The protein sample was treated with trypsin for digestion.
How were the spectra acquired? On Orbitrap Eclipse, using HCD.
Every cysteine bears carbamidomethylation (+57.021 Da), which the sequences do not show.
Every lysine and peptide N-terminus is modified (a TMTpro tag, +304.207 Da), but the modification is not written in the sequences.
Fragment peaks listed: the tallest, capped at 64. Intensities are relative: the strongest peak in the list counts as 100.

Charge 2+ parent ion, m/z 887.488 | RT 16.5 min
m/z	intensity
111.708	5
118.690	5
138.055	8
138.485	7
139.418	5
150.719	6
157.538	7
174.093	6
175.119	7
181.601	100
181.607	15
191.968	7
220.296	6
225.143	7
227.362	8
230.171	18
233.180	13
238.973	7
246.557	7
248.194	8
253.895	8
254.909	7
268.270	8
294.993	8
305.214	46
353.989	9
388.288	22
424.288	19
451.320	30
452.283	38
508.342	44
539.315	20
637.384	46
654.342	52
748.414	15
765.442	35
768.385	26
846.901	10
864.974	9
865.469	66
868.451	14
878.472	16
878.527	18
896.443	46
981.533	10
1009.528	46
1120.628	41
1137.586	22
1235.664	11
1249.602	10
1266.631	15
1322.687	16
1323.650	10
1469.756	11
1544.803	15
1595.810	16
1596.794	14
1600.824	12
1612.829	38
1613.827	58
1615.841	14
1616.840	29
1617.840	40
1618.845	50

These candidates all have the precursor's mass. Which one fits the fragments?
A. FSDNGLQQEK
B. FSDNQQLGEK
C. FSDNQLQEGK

C. b and y ions matched: 9 for A, 13 for B and 17 for C.

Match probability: 0.99
Assigned peaks: 451.320 y1 +K, 508.342 y2 +G, 637.384 y3 +E, 765.442 y4 +Q, 878.527 y5 +L, 1120.628 y7 +NQ, 1235.664 y8 +D, 1322.687 y9 +S, 452.283 b1 +F, 539.315 b2 +S, 654.342 b3 +D, 768.385 b4 +N, 896.443 b5 +Q, 1009.528 b6 +L, 1137.586 b7 +Q, 1266.631 b8 +E, 1323.650 b9 +G, 748.414 y4-NH3, 1249.602 b8-NH3, 424.288 a1, 868.451 a5, 981.533 a6, 878.472 precursor-H2O(2+), 305.214 whole tag